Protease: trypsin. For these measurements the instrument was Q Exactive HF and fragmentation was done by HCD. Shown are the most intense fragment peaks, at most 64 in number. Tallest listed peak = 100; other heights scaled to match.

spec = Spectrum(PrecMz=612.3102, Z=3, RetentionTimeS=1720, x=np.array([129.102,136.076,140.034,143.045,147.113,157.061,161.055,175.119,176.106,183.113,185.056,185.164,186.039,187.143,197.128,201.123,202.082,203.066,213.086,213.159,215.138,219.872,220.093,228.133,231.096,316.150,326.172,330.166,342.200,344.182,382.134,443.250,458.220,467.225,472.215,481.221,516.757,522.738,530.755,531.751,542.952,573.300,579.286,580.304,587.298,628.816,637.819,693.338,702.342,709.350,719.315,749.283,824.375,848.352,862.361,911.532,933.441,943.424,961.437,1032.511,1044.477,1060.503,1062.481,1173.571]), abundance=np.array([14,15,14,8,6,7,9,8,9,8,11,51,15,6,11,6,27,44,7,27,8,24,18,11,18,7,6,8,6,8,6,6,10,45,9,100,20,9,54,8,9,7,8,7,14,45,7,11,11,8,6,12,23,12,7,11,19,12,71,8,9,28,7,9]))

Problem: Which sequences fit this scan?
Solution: VLETHEDHVITEVLNS (99%)

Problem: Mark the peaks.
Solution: a2+ (185.16); internal IT-CO (187.14); internal IT-H2O (197.13); y2-H2O+ (202.08); y2-NH3+ (203.07); internal ET-H2O (213.09); b2+ (213.16); internal IT (215.14); y2+ (220.09); internal LN (228.13); internal ET (231.10); y3-NH3+ (316.15); internal LET-H2O (326.17); internal TEV (330.17); b3+ (342.20); internal LET (344.18); internal HED (382.13); b4+ (443.25); b8-H2O++ (472.22); b8++ (481.22); b9++ (530.76); y15+++ (579.29); b5+ (580.30); b10++ (587.30); b11-H2O++ (628.82); b11++ (637.82); b12-H2O++ (693.34); b12++ (702.34); b6+ (709.35); b7+ (824.38); a8+ (933.44); b8-H2O+ (943.42); b8+ (961.44); a9+ (1032.51); b9+ (1060.50)